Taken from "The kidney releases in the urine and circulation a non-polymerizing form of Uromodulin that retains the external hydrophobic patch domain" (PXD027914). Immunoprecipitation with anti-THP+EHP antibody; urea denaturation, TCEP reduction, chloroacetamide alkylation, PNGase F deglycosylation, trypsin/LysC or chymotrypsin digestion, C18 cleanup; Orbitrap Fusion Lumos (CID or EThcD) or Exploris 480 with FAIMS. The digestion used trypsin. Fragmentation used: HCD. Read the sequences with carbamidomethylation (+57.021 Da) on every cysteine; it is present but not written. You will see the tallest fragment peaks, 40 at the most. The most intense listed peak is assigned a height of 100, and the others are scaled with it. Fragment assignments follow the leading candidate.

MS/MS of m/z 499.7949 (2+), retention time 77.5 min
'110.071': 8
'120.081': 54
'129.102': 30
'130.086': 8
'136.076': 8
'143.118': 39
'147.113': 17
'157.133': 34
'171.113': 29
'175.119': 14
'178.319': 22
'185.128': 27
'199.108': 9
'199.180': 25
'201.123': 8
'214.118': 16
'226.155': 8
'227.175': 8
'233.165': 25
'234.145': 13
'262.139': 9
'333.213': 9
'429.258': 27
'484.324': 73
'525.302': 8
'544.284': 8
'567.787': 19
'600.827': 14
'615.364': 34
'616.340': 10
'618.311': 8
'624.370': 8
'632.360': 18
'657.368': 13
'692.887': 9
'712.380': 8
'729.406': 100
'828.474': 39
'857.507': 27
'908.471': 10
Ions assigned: {"y1 +R": 175.119, "y4 +PLV": 484.324, "y5 +M": 615.364, "y6 +N": 729.406, "y7 +V": 828.474, "b2 +GL": 171.113, "y6-NH3": 712.380, "a2": 143.118}
Ranked matches:
1. GLVNMPLVR, probability 99%
PTMs: none | Precursor mass error: +1.0 ppm | Matched intensity: 39% | Stretches of unproven order: G1-L2, P6-V8